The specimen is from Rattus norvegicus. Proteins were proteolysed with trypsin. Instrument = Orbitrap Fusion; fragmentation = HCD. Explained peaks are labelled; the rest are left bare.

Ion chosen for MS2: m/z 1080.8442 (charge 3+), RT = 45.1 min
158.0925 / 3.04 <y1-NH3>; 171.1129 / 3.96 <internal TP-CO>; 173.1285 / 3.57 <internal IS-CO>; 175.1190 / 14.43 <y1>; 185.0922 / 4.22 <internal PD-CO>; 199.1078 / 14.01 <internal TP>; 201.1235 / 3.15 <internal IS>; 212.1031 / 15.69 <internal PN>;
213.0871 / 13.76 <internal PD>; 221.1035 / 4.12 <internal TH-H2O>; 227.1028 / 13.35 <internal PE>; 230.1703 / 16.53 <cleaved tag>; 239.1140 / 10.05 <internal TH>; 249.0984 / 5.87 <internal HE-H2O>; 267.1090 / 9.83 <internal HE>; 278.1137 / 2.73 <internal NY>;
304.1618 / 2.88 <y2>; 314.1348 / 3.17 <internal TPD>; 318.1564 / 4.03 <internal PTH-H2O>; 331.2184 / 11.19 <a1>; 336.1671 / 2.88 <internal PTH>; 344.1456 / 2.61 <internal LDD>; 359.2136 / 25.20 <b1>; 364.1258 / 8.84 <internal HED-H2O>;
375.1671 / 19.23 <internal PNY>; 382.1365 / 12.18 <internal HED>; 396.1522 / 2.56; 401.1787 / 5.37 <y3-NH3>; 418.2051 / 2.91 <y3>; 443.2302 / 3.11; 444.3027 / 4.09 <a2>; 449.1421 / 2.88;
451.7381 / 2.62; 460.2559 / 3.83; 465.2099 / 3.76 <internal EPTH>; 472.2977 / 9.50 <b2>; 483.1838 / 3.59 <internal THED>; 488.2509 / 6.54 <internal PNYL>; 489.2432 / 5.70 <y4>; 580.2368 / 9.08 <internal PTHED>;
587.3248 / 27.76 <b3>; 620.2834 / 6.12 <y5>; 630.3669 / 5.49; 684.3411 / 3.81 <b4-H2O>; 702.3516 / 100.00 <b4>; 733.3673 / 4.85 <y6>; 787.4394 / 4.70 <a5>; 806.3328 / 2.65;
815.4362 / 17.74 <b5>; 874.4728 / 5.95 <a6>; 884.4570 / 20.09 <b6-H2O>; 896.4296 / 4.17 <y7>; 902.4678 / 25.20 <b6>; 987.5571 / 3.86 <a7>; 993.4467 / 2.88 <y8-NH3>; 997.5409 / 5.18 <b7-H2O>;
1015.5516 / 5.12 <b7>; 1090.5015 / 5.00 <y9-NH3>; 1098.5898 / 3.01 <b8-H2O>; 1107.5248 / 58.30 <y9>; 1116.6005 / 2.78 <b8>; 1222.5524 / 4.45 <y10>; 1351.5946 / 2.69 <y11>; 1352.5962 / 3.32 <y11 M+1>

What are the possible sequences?
1. [TMT6plex]-ELDDISLTPDPEPTHEDPNYLMANER | 99%